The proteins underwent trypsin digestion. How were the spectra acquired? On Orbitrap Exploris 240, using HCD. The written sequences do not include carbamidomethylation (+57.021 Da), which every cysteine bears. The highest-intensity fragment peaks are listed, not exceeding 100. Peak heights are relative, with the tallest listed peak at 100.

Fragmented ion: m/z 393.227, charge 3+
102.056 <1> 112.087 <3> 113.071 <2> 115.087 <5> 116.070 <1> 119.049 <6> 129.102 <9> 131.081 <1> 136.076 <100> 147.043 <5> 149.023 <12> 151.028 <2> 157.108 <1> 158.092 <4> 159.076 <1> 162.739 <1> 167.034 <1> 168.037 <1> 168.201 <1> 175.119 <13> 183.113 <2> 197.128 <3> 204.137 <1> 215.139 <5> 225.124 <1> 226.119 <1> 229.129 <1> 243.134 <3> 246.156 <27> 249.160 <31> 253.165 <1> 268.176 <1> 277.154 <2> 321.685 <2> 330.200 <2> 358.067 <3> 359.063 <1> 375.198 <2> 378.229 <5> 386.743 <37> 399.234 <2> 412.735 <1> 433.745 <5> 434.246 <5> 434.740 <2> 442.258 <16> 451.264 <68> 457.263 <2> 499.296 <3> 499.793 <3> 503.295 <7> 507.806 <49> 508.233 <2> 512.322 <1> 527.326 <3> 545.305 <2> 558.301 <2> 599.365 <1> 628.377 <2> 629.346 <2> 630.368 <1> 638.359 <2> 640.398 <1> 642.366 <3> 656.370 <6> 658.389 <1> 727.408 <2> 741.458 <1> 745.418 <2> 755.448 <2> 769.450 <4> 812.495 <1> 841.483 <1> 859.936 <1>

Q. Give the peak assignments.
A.
102.056 → imm E
112.087 → imm R-NH3
136.076 → imm Y
157.108 → y1-H2O+
158.092 → y1-NH3+
175.119 → y1+
215.139 → internal-IE-CO
225.124 → internal-IE-H2O
229.129 → y2-NH3+
243.134 → internal-IE
246.156 → y2+
249.160 → a2+
277.154 → b2+
321.685 → y5-NH3++
330.200 → y5++
375.198 → y3+
378.229 → y6-NH3++
386.743 → y6++
399.234 → internal-EIR
442.258 → y7-H2O++
451.264 → y7++
499.296 → y8-NH3++
499.793 → y8-NH3++ 13C
503.295 → y4+
507.806 → y8++
512.322 → internal-IEIR
527.326 → internal-EIRK
642.366 → y5-NH3+
755.448 → y6-NH3+

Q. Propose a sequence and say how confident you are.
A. YIEIRKEAR (confidence 0.99)